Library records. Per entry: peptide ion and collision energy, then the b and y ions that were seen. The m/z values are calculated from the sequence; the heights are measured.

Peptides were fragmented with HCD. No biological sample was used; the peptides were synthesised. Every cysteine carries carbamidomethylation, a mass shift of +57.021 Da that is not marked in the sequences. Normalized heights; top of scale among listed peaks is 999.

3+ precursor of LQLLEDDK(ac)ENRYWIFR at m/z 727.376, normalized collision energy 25
242.150	240	b2
355.234	70	b3
677.357	20	y9++
734.870	30	y10++
792.384	90	y11++
856.905	240	y12++
913.447	410	y13++
969.989	999	y14++
1034.018	40	y15++

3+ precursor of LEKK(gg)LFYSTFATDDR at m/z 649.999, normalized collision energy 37
175.119	529	y1
243.134	140	b2
290.146	999	y2
371.229	70	b3
405.173	90	y3
506.221	460	y4
577.258	979	y5
613.367	140	b4
686.369	280	b10++
724.326	729	y6
726.451	110	b5
825.374	340	y7
873.519	130	b6
912.406	559	y8
1036.583	40	b7
1075.469	200	y9
1222.537	90	y10
1335.622	80	y11

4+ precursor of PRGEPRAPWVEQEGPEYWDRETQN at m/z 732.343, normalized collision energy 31
133.061	430	y1
254.161	30	b2
261.119	90	y2
347.193	10	b6++
362.167	30	y3
382.712	10	b7++
425.891	20	b11+++
440.225	150	b4
468.577	20	b12+++
474.712	30	y7++
511.592	30	b13+++
524.278	80	b9++
530.599	20	b14+++
556.244	20	y8++
573.812	250	b10++
605.964	10	b16+++
638.333	330	b11++
647.311	90	y5
669.291	80	y10++
702.363	290	b12++
722.345	20	b18+++
762.338	230	y6
766.884	480	b13++
795.395	999	b14++
812.721	70	b20+++
855.735	120	b21+++
889.418	240	b22+++
908.442	689	b16++
932.104	420	b23+++
948.417	270	y7
989.974	140	b17++
1111.480	120	y8
1140.527	20	b19++
1240.523	30	y9
1337.576	40	y10
1394.597	20	y11

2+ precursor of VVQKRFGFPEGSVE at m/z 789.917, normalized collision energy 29
148.060	180	y1
199.144	320	b2
247.129	330	y2
327.203	180	b3
391.182	80	y4
481.782	90	b8++
530.309	40	b9++
594.830	320	b10++
611.399	210	b5
617.278	839	y6
623.341	150	b11++
666.857	639	b12++
690.849	230	y12++
716.391	430	b13++
740.383	160	y13++
758.467	70	b6
764.346	80	y7
815.489	180	b7
962.557	999	b8
1059.610	60	b9
1124.537	140	y10
1188.652	200	b10
1245.674	100	b11
1252.632	170	y11
1332.706	140	b12
1380.691	190	y12

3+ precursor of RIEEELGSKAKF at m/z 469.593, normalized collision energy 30
166.086	350	y1
183.113	20	y3++
264.642	10	b4++
270.192	70	b2
290.676	50	y5++
294.181	50	y2
319.187	110	y6++
329.164	30	b5++
365.218	80	y3
375.729	230	y7++
399.235	140	b3
414.217	20	b7++
440.250	20	y8++
493.313	60	y4
528.278	430	b4
557.299	100	b10++
580.345	100	y5
621.346	230	b11++
637.367	529	y6
657.320	999	b5
750.451	90	y7
770.404	70	b6
827.426	50	b7
914.458	50	b8

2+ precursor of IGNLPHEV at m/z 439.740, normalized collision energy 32
118.086	50	y1
171.113	220	b2
285.156	270	b3
384.188	270	y3
481.241	999	y4
594.325	130	y5
708.367	90	y6
765.389	559	y7

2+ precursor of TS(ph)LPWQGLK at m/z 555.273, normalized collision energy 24
147.113	40	y1
269.053	70	b2
317.218	60	y3
364.708	200	y6++
382.137	40	b3
421.250	30	y7++
445.277	30	y4
631.356	60	y5
728.409	999	y6
841.493	90	y7
1008.491	10	y8